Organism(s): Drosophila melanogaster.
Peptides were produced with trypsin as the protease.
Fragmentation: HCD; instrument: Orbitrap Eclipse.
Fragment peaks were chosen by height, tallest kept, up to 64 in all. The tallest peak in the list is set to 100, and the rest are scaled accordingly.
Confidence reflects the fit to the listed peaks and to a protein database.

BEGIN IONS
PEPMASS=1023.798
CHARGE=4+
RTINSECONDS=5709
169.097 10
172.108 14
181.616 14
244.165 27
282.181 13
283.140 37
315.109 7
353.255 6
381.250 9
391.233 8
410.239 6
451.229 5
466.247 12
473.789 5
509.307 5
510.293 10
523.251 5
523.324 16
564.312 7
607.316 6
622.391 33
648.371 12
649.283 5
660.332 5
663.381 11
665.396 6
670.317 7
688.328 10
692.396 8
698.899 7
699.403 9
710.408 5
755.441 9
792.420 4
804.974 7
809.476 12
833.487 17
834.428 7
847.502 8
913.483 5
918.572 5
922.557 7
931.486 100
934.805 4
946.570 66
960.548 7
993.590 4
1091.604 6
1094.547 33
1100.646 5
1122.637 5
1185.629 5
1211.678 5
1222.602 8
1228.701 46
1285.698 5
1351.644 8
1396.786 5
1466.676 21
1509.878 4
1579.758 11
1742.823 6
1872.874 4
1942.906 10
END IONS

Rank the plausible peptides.
VPAIQLPNLPGQPALVESLVIAEYLDEQYPGEGSLFPK [very high]

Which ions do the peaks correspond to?
931.486 y9, 946.570 b9, 1228.701 b12, 283.140 internal-PGQ, 622.391 b6, 1094.547 y10, 244.165 y2, 1466.676 y13, 833.487 b8, 523.324 internal-PAIQL, 282.181 internal-PAI, 648.371 y6, 466.247 y9++, 1579.758 y14, 510.293 internal-PALVE, 169.097 internal-PA, 1942.906 y17, 381.250 b4, 1222.602 y11, 391.233 y3, 1351.644 y12, 834.428 y8, 564.312 internal-PGQPAL, 607.316 internal-PNLPGQ, 410.239 internal-PAIQ, 1742.823 y15, 353.255 a4, 918.572 a9, 1211.678 b12-NH3, 1100.646 b11, 1396.786 b14, 451.229 internal-PGQPA, 913.483 y9-H2O, 509.307 b5, 1509.878 b15

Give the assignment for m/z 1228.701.
m/z 1228.701 = b12; the first 12 residues (VPAIQLPNLPGQ), charge 1+.

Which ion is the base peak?
The peak at m/z 931.486 is the ion y9, which here means the last 9 residues (PGEGSLFPK), charge 1+.

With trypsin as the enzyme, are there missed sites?
No.

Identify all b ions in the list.
b4, b5, b6, b8, b9, b11, b12, b14 and b15.